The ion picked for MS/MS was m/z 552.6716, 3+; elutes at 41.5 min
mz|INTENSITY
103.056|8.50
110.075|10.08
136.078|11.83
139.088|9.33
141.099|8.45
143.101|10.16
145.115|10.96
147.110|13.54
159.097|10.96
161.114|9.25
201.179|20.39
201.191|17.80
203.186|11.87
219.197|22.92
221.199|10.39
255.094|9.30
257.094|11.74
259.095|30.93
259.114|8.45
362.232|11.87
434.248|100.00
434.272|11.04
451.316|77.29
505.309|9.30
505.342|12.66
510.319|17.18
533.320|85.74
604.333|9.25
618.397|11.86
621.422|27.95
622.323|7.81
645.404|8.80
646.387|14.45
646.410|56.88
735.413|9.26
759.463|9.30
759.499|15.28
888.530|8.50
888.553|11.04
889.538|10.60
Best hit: (+304.21)-EVLLEFGLK(+304.21) (high, 99%)
Mods: an iTRAQ 8-plex tag on the N-terminus and an iTRAQ 8-plex tag on K9
Formula: C64[13C]14H130N16[15N]2O20
Calculated mass: 1655.0119 Da
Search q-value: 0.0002
Neutral mass: 1654.993 Da
Order not fixed by the main ion series: G7-L8
Fragment matches: 434.248 -> b1 | 451.316 -> y1 | 533.320 -> b2 | 621.422 -> y3 | 646.410 -> b3 | 759.499 -> b4 | 888.530 -> b5

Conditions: Sampled organism(s): Arachis hypogaea. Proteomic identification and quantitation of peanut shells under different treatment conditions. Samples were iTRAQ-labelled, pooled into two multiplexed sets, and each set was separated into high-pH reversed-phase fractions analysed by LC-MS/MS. Sample details: run type: fraction series; material: shell; extract: high-pH reversed-phase peptide fraction; itraq channels: mixed treatment conditions. The proteins were cleaved with trypsin. The spectra were recorded on TripleTOF 5600.